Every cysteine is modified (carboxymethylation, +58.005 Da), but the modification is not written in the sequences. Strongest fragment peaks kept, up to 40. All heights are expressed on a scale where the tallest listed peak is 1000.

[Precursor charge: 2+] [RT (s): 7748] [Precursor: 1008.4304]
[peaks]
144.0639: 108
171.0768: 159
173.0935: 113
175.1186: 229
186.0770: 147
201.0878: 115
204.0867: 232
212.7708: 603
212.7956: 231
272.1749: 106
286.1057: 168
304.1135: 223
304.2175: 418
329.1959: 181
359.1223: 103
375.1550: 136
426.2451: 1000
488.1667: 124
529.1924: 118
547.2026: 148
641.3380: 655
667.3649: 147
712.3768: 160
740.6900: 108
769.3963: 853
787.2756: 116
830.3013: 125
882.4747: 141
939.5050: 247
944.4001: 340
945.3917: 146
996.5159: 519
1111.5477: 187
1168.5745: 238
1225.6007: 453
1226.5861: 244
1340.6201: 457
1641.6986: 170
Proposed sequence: STDAGDEDGGDGGLGAGGTPGPR
Reliability: 99%
Modifications: none
Elemental formula: C78H122N26O37
Mass error: -0.1 ppm
Matched intensity: 67%
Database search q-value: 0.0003
Source protein: SH3 and multiple ankyrin repeat domains protein 1 (SHANK1, A0A2R8M8N6)
Precursor neutral mass: 2014.846 Da
Order taken from the database: S1-D3, G5-D6, G17-T19
Peak labels:
* 175.1186 = y1
* 272.1749 = y2
* 329.1959 = y3
* 426.2451 = y4
* 641.3380 = y7
* 712.3768 = y8
* 769.3963 = y9
* 882.4747 = y10
* 939.5050 = y11
* 996.5159 = y12
* 1111.5477 = y13
* 1168.5745 = y14
* 1225.6007 = y15
* 1340.6201 = y16
* 1641.6986 = y19
* 304.1135 = b3
* 375.1550 = b4
* 547.2026 = b6
* 171.0768 = b2-H2O
* 286.1057 = b3-H2O
* 529.1924 = b6-H2O
* 359.1223 = internal DAGD

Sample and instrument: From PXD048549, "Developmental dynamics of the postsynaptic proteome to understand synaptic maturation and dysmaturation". Organisms in this study: Callithrix jacchus and Mus musculus. enzyme=trypsin. The instrument was Q Exactive HF-X, and the fragmentation method was HCD.